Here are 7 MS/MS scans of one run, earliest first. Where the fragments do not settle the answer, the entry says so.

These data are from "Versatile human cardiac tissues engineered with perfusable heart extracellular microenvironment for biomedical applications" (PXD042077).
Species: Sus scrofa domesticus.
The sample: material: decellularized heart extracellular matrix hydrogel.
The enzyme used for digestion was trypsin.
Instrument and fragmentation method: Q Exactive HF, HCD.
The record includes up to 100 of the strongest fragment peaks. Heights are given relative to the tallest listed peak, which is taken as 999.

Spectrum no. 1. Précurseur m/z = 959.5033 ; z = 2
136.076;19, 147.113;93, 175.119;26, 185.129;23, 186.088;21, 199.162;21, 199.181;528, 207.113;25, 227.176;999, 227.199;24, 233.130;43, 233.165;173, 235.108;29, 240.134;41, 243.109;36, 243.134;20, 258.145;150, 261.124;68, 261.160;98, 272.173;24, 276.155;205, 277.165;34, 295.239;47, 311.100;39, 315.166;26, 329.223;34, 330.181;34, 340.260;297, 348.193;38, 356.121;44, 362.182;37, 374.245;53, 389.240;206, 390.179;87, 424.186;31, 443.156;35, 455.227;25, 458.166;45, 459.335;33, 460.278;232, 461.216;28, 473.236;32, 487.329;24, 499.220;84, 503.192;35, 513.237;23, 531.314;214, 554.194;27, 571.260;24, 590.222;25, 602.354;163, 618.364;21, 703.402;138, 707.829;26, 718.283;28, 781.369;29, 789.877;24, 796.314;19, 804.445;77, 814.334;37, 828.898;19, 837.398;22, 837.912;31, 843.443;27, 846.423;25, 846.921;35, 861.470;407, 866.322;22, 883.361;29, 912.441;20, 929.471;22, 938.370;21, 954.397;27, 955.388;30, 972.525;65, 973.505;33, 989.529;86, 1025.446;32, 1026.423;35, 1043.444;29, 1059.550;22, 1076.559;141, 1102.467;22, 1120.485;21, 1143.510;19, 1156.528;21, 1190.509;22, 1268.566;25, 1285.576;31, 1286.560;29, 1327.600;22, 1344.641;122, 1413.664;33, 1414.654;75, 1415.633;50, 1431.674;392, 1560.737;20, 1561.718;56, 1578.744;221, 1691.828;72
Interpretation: LLLFSD(-h2o)GNSQGTTAAAIEK
How sure: fairly high, 85%
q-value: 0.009 | Order taken from the database: D6-N8
Marked peaks: 147.113 = y1; 185.129 = int(AI); 186.088 = int(QG); 199.181 = a2; 207.113 = int(FS-CO); 227.176 = b2; 233.165 = int(LF-CO); 235.108 = int(FS); 243.134 = int(IE); 258.145 = y2-H2O; 261.160 = int(LF); 276.155 = y2; 315.166 = int(TAAA); 330.181 = int(LFS-H2O); 340.260 = b3; 348.193 = int(LFS); 356.121 = int(SD(-h2o)GN); 374.245 = int(LLF); 389.240 = y3; 459.335 = a4; 460.278 = y4; 487.329 = b4; 531.314 = y5; 602.354 = y6; 703.402 = y7; 707.829 = y15-NH3 2+; 781.369 = y16-NH3 2+; 789.877 = y16 2+; 804.445 = y8; 837.912 = y17-NH3 2+; 846.423 = y17 2+; 846.921 = y17 2+ isotope; 861.470 = y9; 912.441 = b9-NH3; 929.471 = b9; 989.529 = y10; 1076.559 = y11; 1344.641 = y14; 1413.664 = y15-H2O; 1414.654 = y15-NH3; 1431.674 = y15; 1560.737 = y16-H2O; 1561.718 = y16-NH3; 1578.744 = y16; 1691.828 = y17

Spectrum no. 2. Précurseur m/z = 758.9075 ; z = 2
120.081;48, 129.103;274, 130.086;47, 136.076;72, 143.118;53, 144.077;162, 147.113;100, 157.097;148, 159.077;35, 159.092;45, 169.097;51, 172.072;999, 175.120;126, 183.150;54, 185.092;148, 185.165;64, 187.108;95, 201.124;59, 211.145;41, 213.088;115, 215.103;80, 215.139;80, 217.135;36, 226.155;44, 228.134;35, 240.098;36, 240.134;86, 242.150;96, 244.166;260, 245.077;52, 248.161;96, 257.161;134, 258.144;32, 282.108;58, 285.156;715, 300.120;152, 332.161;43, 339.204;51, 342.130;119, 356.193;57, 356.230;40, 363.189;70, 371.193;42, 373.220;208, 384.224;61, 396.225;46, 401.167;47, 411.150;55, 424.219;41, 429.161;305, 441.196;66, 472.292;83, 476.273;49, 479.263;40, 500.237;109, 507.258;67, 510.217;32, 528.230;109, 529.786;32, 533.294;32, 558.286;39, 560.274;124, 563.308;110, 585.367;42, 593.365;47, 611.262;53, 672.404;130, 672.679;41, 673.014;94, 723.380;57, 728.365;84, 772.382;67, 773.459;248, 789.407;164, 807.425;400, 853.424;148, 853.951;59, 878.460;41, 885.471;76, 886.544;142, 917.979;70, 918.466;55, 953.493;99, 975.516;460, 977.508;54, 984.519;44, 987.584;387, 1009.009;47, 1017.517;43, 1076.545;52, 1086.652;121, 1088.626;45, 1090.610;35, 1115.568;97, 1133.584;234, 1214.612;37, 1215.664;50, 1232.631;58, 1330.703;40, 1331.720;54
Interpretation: (cam)-GGLVGTPAPFSIDTK
How sure: medium, 70%
Marked peaks: 120.081 = imm. F; 129.103 = y1-H2O; 130.086 = y1-NH3; 144.077 = a2; 147.113 = y1; 172.072 = b2; 240.134 = int(VGT-H2O); 248.161 = y2; 257.161 = a3; 258.144 = int(VGT); 285.156 = b3; 332.161 = int(PFS); 356.230 = a4; 363.189 = y3; 384.224 = b4; 476.273 = y4; 479.263 = y9-H2O 2+; 529.786 = y10-H2O 2+; 558.286 = y11-H2O 2+; 560.274 = int(PFSID); 563.308 = y5; 789.407 = y7-H2O; 878.460 = y8; 975.516 = y9; 1115.568 = y11-H2O; 1133.584 = y11

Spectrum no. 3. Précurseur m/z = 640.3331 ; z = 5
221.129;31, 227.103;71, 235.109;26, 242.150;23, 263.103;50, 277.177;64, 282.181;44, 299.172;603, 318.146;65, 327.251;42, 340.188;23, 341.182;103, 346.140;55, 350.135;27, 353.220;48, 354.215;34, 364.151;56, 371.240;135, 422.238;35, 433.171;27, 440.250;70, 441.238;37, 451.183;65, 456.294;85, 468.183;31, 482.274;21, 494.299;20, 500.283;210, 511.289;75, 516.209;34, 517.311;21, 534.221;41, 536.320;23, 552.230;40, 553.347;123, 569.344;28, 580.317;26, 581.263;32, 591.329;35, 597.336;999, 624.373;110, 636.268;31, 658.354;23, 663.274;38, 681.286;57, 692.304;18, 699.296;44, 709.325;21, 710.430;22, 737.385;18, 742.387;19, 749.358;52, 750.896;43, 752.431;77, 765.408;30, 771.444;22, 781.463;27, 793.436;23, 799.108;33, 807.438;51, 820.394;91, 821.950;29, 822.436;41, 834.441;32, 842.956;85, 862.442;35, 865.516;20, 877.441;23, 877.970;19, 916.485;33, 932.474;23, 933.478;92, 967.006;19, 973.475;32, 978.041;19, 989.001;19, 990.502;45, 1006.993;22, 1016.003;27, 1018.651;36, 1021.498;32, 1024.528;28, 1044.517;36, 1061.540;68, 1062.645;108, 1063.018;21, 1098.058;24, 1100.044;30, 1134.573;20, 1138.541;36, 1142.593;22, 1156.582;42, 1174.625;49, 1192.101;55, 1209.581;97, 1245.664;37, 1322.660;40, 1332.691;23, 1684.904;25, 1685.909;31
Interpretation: TSFDTFPDKVAIQLNDTHPALAIPELM(cam)R
How sure: very low, 25%
Other possibilities: TSFDTFPDKVAIQLNDTHPALAIPE(cam)LMR, very low, 10%
The doubt is over which residue is modified.
Marked peaks, taking the likeliest candidate: 318.146 = b3-H2O; 433.171 = b4-H2O; 451.183 = b4; 500.283 = y8 2+; 534.221 = b5-H2O; 552.230 = b5; 681.286 = b6-H2O; 699.296 = b6; 916.485 = y24 3+; 1006.993 = b18-H2O 2+; 1016.003 = b18 2+; 1100.044 = b20 2+; 1138.541 = b10; 1156.582 = b21 2+; 1192.101 = b22 2+; 1209.581 = b11; 1322.660 = b12

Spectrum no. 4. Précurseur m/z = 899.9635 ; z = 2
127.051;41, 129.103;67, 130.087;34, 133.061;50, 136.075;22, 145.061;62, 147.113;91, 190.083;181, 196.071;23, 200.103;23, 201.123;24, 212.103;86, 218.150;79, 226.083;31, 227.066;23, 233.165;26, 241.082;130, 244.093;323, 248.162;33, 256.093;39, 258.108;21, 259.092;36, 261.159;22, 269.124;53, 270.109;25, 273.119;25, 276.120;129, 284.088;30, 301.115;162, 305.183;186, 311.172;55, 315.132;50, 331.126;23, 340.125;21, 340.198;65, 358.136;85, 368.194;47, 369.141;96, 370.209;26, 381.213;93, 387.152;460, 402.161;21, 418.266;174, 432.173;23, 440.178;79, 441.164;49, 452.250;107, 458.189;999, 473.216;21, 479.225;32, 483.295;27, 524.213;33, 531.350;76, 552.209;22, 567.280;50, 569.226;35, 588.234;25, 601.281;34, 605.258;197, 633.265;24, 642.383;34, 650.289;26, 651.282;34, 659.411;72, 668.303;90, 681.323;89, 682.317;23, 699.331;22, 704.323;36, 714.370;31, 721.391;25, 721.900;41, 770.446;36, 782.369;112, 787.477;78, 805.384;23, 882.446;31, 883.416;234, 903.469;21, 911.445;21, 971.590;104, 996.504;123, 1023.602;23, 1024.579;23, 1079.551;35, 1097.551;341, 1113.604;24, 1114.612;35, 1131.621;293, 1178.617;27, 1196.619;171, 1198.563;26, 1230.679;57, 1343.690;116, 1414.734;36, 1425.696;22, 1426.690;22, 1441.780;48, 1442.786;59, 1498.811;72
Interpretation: (cam)-DQGPNVC(cam)ALQQILGTK
How sure: low, 60%
Other possibilities: D(cam)QGPNVC(cam)ALQQILGTK, very low, 5%
The doubt is over which residue is modified.
Marked peaks, taking the likeliest candidate: 129.103 = y1-H2O; 130.087 = y1-NH3; 145.061 = a1; 147.113 = y1; 248.162 = y2; 269.124 = int(GPN); 273.119 = a2; 284.088 = b2-NH3; 301.115 = b2; 305.183 = y3; 311.172 = int(PNV); 340.125 = b3-H2O; 358.136 = b3; 368.194 = int(GPNV); 370.209 = int(LQQ); 418.266 = y4; 473.216 = int(C(cam)ALQ); 483.295 = int(LQQI); 531.350 = y5; 552.209 = b5-NH3; 569.226 = b5; 642.383 = y6-NH3; 650.289 = b6-H2O; 651.282 = b6-NH3; 659.411 = y6; 668.303 = b6; 721.391 = y13 2+; 721.900 = y13 2+ isotope; 770.446 = y7-NH3; 787.477 = y7; 971.590 = y9; 1113.604 = y10-H2O; 1131.621 = y10; 1230.679 = y11; 1441.780 = y13; 1442.786 = y13 isotope; 1498.811 = y14

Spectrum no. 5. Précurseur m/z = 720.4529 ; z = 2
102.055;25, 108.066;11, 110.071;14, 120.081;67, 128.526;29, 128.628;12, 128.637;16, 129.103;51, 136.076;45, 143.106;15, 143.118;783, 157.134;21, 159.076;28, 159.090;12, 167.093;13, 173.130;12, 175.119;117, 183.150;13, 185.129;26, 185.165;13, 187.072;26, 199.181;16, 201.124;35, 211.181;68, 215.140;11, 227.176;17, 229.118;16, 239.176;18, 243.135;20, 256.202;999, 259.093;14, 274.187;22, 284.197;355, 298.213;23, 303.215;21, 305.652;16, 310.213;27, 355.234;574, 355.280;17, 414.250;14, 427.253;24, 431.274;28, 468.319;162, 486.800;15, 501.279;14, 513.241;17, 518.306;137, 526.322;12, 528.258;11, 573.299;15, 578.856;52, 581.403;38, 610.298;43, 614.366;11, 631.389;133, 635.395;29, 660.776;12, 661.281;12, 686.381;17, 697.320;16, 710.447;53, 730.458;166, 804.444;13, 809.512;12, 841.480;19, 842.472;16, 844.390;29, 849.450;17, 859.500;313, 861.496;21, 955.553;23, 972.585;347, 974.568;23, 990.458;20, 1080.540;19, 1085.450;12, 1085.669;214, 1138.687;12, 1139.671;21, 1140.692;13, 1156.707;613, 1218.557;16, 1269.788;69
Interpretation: (cam)-LIALLEVLSQKR
How sure: fairly high, 85%
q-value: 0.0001 | Order taken from the database: none
Marked peaks: 102.055 = imm. E; 143.118 = a1; 157.134 = int(IA-CO); 173.130 = int(LS-CO); 175.119 = y1; 185.129 = int(IA); 199.181 = int(LL-CO); 201.124 = int(LS); 215.140 = int(LE-CO); 227.176 = int(LL); 229.118 = int(EV); 243.135 = int(LE); 256.202 = a2; 284.197 = b2; 298.213 = int(IAL); 303.215 = y2; 355.234 = b3; 414.250 = y3-NH3; 427.253 = int(ALLE); 431.274 = y3; 468.319 = b4; 486.800 = y8 2+; 501.279 = y4-NH3; 518.306 = y4; 578.856 = y10 2+; 581.403 = b5; 614.366 = y5-NH3; 631.389 = y5; 635.395 = y11 2+; 710.447 = b6; 730.458 = y6; 809.512 = b7; 842.472 = y7-NH3; 859.500 = y7; 955.553 = y8-NH3; 972.585 = y8; 1085.669 = y9; 1138.687 = y10-H2O; 1139.671 = y10-NH3; 1156.707 = y10; 1269.788 = y11

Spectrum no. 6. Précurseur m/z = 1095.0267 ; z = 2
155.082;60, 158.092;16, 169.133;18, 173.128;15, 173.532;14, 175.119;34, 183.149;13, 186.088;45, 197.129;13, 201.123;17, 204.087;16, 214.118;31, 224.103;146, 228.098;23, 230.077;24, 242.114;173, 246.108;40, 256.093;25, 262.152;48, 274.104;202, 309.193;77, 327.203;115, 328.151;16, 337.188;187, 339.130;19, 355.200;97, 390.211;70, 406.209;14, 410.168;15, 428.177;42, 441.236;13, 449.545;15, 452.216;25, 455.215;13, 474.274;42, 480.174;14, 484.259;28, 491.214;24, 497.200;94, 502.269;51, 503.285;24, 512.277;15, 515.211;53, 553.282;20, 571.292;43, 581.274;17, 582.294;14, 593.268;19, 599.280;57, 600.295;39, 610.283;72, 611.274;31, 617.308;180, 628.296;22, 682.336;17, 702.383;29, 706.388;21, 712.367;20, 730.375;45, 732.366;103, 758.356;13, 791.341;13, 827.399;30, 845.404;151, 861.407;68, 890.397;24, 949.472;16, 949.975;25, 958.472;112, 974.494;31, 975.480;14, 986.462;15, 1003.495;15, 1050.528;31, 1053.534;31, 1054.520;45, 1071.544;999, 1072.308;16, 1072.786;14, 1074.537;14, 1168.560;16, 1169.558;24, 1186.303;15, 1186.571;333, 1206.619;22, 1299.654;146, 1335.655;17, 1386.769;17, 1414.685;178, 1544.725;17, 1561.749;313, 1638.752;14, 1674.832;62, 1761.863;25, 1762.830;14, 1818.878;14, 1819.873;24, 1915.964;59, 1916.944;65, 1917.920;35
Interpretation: (cam)-TDPGSIFDIDPLEDNIQSR
How sure: medium, 70%
Marked peaks: 155.082 = int(PG); 158.092 = y1-NH3; 173.128 = int(SI-CO); 175.119 = y1; 201.123 = int(SI); 224.103 = int(PGS-H2O); 230.077 = int(DN); 242.114 = int(PGS); 246.108 = a2; 256.093 = b2-H2O; 262.152 = y2; 274.104 = b2; 355.200 = int(PGSI); 390.211 = y3; 410.168 = b4-H2O; 428.177 = b4; 455.215 = int(DPLE); 491.214 = int(FDID); 497.200 = b5-H2O; 502.269 = int(PGSIF); 515.211 = b5; 610.283 = b6-H2O; 628.296 = b6; 732.366 = y6; 861.407 = y7; 890.397 = b8; 949.472 = y17-H2O 2+; 949.975 = y17-H2O 2+ isotope; 958.472 = y17 2+; 974.494 = y8; 1053.534 = y9-H2O; 1054.520 = y9-NH3; 1071.544 = y9; 1168.560 = y10-H2O; 1169.558 = y10-NH3; 1186.571 = y10; 1299.654 = y11; 1414.685 = y12; 1544.725 = y13-NH3; 1561.749 = y13; 1674.832 = y14; 1761.863 = y15; 1818.878 = y16; 1819.873 = y16 isotope; 1915.964 = y17

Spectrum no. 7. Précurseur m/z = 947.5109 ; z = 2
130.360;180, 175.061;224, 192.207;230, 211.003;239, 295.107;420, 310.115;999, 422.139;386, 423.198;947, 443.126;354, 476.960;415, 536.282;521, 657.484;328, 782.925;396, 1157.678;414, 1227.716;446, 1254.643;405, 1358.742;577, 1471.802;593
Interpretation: no reliable match